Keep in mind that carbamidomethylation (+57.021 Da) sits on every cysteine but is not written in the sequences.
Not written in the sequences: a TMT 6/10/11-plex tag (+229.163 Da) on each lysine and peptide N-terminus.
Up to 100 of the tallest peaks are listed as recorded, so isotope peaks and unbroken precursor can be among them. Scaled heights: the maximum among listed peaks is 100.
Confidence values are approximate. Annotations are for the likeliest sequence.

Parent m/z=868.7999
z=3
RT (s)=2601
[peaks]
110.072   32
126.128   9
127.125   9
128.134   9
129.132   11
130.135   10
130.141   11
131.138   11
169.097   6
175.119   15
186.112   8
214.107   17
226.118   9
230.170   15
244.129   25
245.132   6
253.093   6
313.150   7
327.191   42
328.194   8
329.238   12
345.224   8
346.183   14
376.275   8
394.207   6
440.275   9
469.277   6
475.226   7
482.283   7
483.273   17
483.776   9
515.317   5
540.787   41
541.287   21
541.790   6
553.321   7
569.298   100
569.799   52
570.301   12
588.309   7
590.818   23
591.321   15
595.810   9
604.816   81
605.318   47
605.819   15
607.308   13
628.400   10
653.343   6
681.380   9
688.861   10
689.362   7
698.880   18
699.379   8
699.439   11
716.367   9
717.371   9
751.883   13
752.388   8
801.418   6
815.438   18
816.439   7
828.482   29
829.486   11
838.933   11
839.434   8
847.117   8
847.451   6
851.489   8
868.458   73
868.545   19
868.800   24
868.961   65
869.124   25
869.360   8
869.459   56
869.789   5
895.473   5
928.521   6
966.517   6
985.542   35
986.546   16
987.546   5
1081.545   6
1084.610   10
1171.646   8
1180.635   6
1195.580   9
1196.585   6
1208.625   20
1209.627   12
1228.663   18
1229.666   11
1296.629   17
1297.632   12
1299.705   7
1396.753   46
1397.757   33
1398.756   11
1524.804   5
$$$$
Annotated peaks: 569.298 b8^2; 604.816 b9^2; 569.799 b8^2 13C; 605.318 b9^2 13C; 1396.753 y14; 540.787 b7^2; 985.542 y9; 1397.757 y14 13C; 110.072 immonium H; 828.482 b5; 244.129 int GSV; 868.800 parent^3; 541.287 b7^2 13C; 1208.625 b9; 1228.663 y12; 698.880 y14^2; 815.438 y7; 483.273 b6^2; 986.546 y9 13C; 175.119 y1; 605.819 b9^2 13C2; 230.170 tag ion; 346.183 y3; 751.883 b13-H2O^2; 570.301 b8^2 13C2; 329.238 b1; 1209.627 b9 13C; 1229.666 y12 13C; 829.486 b5 13C; 699.439 b4; 131.138 reporter ion; 1398.756 y14 13C2; 129.132 reporter ion; 130.141 reporter ion; 838.933 b15^2; 130.135 reporter ion; 688.861 b11^2; 1084.610 y10; 628.400 b3; 126.128 reporter ion; 128.134 reporter ion; 595.810 b9-H2O^2; 717.371 b12^2; 483.776 b6^2 13C; 226.118 int GAP; 716.367 y6; 127.125 reporter ion; 699.379 y14^2 13C; 1171.646 y11; 752.388 b13-H2O^2 13C; 839.434 b15^2 13C; 1299.705 y13; 588.309 y5; 313.150 int PAGS; 816.439 y7 13C; 475.226 y4; 689.362 b11^2 13C; 169.097 int AP; 253.093 int HD; 541.790 b7^2 13C2; 801.418 b14-H2O^2; 1180.635 a9; 653.343 b10^2; 928.521 y8; 245.132 int GSV 13C; 515.317 b2; 895.473 b16^2; 987.546 y9 13C2; 1524.804 y16
Top candidate: VWIAEHDGAPAGSVGIVQLEGNR
Est. probability: 99%
Modified residues: only the fixed ones
Elemental formula: C112[13C]4H183N32[15N]O35
Precursor error: +4.6 ppm
Share of listed intensity explained: 69%
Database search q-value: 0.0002
Protein match: MarR family transcriptional regulator (E8L03_18515, A0ABX6NJE0)
Location: 214-236
Species: Oceanidesulfovibrio marinus

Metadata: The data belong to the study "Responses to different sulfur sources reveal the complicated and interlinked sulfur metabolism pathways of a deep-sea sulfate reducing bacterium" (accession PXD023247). The sample analysed here came from Oceanidesulfovibrio marinus. The sample: run type: fraction series; strain: CS1; material: cells. Proteins were digested with trypsin. Mass spectrometer Q Exactive Plus, fragmentation HCD.